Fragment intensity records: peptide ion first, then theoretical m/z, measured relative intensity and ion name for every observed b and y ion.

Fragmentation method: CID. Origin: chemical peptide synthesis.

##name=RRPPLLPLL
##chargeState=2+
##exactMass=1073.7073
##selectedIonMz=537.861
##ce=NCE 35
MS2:
245.186 <12> "y2"
254.161 <12> "b4^2"
310.703 <16> "b5^2"
313.210 <31> "b2"
342.239 <55> "y3"
367.245 <56> "b6^2"
410.262 <1> "b3"
415.772 <44> "b7^2"
455.323 <14> "y4"
459.810 <5> "y8^2"
472.314 <100> "b8^2"
507.315 <6> "b4"
620.399 <9> "b5"
665.460 <1> "y6"
733.483 <31> "b6"
762.512 <82> "y7"
830.536 <3> "b7"
918.614 <8> "y8"
943.620 <1> "b8"
END

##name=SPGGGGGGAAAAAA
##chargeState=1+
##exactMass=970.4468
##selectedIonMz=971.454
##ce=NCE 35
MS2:
413.178 <1> "b6"
470.199 <2> "b7"
502.262 <1> "y7"
527.221 <2> "b8"
559.283 <1> "y8"
598.258 <11> "b9"
616.305 <2> "y9"
669.295 <14> "b10"
673.326 <1> "y10"
730.348 <2> "y11"
740.332 <45> "b11"
787.369 <20> "y12"
811.369 <78> "b12"
882.406 <100> "b13"
884.422 <6> "y13"
END

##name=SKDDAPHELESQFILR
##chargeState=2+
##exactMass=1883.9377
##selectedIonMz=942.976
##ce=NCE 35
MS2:
288.203 <2> "y2"
331.161 <2> "b3"
401.287 <2> "y3"
440.693 <2> "b8^2"
446.188 <7> "b4"
517.225 <9> "b5"
548.355 <7> "y4"
614.278 <1> "b6"
636.341 <19> "y10^2"
676.414 <6> "y5"
684.867 <20> "y11^2"
720.386 <11> "y12^2"
742.836 <1> "b13^2"
751.337 <8> "b7"
763.446 <29> "y6"
777.899 <22> "y13^2"
799.378 <1> "b14^2"
835.413 <26> "y14^2"
880.380 <16> "b8"
892.489 <27> "y7"
899.460 <5> "y15^2"
993.464 <12> "b9"
1005.573 <44> "y8"
1122.506 <15> "b10"
1134.615 <27> "y9"
1209.538 <3> "b11"
1271.674 <13> "y10"
1337.597 <4> "b12"
1368.727 <100> "y11"
1439.764 <22> "y12"
1484.665 <3> "b13"
1554.791 <5> "y13"
1597.749 <4> "b14"
1669.818 <2> "y14"
1710.833 <6> "b15"
END

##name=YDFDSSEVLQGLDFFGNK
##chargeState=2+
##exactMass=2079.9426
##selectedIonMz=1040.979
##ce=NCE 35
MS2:
318.177 <4> "y3"
426.166 <1> "b3"
465.246 <11> "y4"
541.193 <6> "b4"
612.314 <19> "y5"
619.332 <1> "y11^2"
628.225 <7> "b5"
715.257 <1> "b6"
727.341 <28> "y6"
770.886 <1> "y14^2"
828.399 <2> "y15^2"
840.425 <17> "y7"
844.300 <11> "b7"
897.446 <100> "y8"
901.933 <10> "y16^2"
943.368 <36> "b8"
959.447 <3> "y17^2"
1025.505 <51> "y9"
1056.452 <14> "b9"
1138.589 <93> "y10"
1184.511 <39> "b10"
1237.658 <23> "y11"
1241.532 <7> "b11"
1354.616 <13> "b12"
1366.700 <15> "y12"
1453.732 <11> "y13"
1469.643 <13> "b13"
1540.764 <12> "y14"
1616.712 <9> "b14"
1655.791 <5> "y15"
1763.780 <15> "b15"
1802.859 <3> "y16"
1820.801 <4> "b16"
1934.844 <8> "b17"
END

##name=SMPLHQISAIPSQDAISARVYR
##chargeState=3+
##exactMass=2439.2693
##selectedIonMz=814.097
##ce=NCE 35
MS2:
468.275 <17> "y8^2"
525.788 <13> "y9^2"
566.276 <7> "b5"
589.817 <10> "y10^2"
681.860 <47> "y12^2"
694.334 <17> "b6"
695.861 <3> "b13^2"
738.402 <20> "y13^2"
773.920 <27> "y14^2"
807.418 <7> "b7"
817.436 <17> "y15^2"
873.979 <100> "y16^2"
894.450 <7> "b8"
935.542 <7> "y8"
938.008 <90> "y17^2"
1006.537 <67> "y18^2"
1063.079 <13> "y19^2"
1078.571 <10> "b10"
1111.606 <37> "y20^2"
1133.586 <7> "b21^2"
END

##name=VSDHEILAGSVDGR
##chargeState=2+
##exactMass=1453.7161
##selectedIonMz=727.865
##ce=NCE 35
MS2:
232.140 <21> "y2"
302.135 <1> "b3"
347.167 <4> "y3"
439.194 <8> "b4"
446.236 <3> "y4"
505.251 <1> "b10^2"
508.772 <2> "y10^2"
533.268 <14> "y5"
568.236 <45> "b5"
577.302 <43> "y11^2"
590.289 <92> "y6"
612.299 <3> "b12^2"
634.815 <11> "y12^2"
640.810 <2> "b13^2"
661.326 <87> "y7"
678.331 <10> "y13^2"
681.320 <56> "b6"
774.410 <100> "y8"
794.404 <45> "b7"
865.441 <54> "b8"
887.495 <80> "y9"
922.463 <11> "b9"
1009.495 <4> "b10"
1016.537 <44> "y10"
1108.563 <3> "b11"
1153.596 <3> "y11"
1223.590 <35> "b12"
1268.623 <2> "y12"
1280.612 <2> "b13"
END